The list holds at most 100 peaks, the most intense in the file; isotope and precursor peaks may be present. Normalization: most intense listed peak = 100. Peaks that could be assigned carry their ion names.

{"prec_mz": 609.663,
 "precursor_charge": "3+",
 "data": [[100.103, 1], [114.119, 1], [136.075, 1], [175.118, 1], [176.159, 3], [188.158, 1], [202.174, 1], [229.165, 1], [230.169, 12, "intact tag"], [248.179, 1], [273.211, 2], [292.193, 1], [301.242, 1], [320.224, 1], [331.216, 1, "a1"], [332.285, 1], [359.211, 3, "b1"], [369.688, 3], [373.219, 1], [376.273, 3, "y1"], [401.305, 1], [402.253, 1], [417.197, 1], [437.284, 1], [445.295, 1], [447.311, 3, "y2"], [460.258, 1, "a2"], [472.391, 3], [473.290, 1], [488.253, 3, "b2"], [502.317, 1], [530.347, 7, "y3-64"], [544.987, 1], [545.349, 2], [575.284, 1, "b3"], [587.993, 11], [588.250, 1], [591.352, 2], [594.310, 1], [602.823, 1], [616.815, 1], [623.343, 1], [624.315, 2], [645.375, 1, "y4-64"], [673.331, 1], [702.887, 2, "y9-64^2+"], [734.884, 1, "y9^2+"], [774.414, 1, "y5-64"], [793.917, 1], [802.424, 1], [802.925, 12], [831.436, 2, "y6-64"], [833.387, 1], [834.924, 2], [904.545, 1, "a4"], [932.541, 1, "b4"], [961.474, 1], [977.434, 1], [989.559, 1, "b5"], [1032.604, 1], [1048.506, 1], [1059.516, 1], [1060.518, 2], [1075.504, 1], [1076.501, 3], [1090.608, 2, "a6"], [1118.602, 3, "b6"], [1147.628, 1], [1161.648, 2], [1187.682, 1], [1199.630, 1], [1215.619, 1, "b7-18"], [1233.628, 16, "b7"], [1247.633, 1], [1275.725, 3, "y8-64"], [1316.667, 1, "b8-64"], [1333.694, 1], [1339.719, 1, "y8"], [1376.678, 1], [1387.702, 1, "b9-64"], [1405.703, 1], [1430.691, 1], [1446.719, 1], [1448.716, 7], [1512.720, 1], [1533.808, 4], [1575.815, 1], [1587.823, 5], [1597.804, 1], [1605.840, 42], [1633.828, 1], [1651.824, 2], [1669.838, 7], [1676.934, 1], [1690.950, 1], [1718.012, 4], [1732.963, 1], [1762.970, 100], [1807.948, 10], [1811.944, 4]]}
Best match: (tmt)-EESK(tmt)GEDM(ox)AK(tmt)
Estimated probability: 90%
Also possible: none
Backbone bonds with an ion: 9 of 9
Protein: 14-3-3 domain-containing protein (NEMVEDRAFT_v1g104509, A7S4S2)
Order not shown by the fragments: none

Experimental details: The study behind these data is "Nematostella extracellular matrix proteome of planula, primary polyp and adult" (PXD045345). The sample under study is from Nematostella vectensis. Recorded for this sample: material: decellularized mesoglea (extracellular matrix). The proteins were cleaved with trypsin. The mass spectrometer was Q Exactive.